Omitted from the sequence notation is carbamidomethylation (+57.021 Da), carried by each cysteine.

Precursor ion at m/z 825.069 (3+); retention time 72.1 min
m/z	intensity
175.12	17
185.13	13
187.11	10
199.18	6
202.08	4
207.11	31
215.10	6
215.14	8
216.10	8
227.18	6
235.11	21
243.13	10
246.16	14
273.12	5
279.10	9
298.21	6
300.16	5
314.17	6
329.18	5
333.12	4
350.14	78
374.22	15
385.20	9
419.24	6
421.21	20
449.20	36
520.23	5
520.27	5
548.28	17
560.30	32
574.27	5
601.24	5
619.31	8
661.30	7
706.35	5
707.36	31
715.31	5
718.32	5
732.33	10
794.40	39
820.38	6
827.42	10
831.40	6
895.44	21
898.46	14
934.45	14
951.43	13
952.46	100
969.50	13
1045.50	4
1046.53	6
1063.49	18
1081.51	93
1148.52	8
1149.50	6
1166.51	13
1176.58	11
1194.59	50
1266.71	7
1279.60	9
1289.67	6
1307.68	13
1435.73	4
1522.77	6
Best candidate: AYDVVASNMSQIIEGTSFWQAR [99%]
Molecular formula: C109H165N29O35S
Theoretical neutral mass: 2472.1744 Da
Share of listed intensity explained: 87%
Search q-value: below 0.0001
Protein: Phage protein (GPY51_06395, A0A6L9JL92)
Location: 133-154
Taxon: Photorhabdus laumondii
Order taken from the database: A1-Y2
Interpreted peaks: 175.12 (y(1)); 246.16 (y(2)); 374.22 (y(3)); 560.30 (y(4)); 707.36 (y(5)); 794.40 (y(6)); 895.44 (y(7)); 952.46 (y(8)); 1081.51 (y(9)); 1194.59 (y(10)); 1307.68 (y(11)); 1435.73 (y(12)); 1522.77 (y(13)); 235.11 (b(2)); 350.14 (b(3)); 449.20 (b(4)); 548.28 (b(5)); 619.31 (b(6)); 706.35 (b(7)); 820.38 (b(8)); 951.43 (b(9)); 1166.51 (b(11)); 1279.60 (b(12)); 934.45 (y(8)-H2O); 1063.49 (y(9)-H2O); 1176.58 (y(10)-H2O); 1289.67 (y(11)-H2O); 1148.52 (b(11)-H2O); 1149.50 (b(11)-NH3); 207.11 (a(2)); 421.21 (a(4)); 187.11 (int(DV-CO)); 199.18 (int(II-CO)); 202.08 (int(SN)); 215.10 (int(DV)); 215.14 (int(IE-CO)); 216.10 (int(SQ)); 227.18 (int(II)); 243.13 (int(IE)); 273.12 (int(ASN)); 279.10 (int(YD)); 300.16 (int(IEG)); 314.17 (int(DVV)); 329.18 (int(SQI)); 333.12 (int(SNM)); 385.20 (int(DVVA))

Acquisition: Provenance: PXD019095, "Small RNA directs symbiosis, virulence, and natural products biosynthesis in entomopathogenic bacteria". The sample was sourced from Photorhabdus laumondii. The digestion used trypsin. Spectrometer: Q Exactive.